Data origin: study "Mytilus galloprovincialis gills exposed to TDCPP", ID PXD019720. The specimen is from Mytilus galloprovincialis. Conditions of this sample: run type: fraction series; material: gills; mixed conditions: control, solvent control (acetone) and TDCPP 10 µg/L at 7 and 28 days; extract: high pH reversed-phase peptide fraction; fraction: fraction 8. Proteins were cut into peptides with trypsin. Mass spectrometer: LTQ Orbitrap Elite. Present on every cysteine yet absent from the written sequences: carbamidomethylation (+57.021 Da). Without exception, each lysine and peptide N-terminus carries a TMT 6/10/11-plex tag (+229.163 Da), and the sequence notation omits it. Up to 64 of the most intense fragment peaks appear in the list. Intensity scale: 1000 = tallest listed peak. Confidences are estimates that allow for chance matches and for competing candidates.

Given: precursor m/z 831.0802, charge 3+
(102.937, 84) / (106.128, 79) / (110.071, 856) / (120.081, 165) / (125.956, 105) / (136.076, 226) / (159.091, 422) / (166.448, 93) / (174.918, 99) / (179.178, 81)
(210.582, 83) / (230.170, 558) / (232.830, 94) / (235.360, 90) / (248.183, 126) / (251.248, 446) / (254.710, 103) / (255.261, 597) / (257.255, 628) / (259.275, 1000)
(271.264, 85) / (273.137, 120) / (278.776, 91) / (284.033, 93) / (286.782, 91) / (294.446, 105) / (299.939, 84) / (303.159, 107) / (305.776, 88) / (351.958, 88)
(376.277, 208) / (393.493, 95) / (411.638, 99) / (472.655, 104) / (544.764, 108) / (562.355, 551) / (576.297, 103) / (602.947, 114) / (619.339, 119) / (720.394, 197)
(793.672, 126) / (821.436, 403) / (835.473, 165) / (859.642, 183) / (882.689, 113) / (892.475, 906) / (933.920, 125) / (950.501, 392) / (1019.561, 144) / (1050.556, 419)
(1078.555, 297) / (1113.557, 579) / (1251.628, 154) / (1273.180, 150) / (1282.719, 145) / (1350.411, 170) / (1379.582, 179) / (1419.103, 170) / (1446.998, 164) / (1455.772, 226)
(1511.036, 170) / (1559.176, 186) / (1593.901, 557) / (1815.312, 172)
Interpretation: ANFGTTAWYHYDCIWK
Posterior probability: 99%
Also possible: none
Matched intensity: 43%
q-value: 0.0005
Order taken from the database: A1-G4, Y9-H10, C13-I14
Peak labels:
- 376.277: y1
- 562.355: y2
- 835.473: y4
- 950.501: y5
- 1113.557: y6
- 619.339: b4
- 720.394: b5
- 821.436: b6
- 892.475: b7
- 1078.555: b8
- 1050.556: a8
- 110.071: H immonium
- 120.081: F immonium
- 136.076: Y immonium
- 159.091: W immonium
- 230.170: intact tag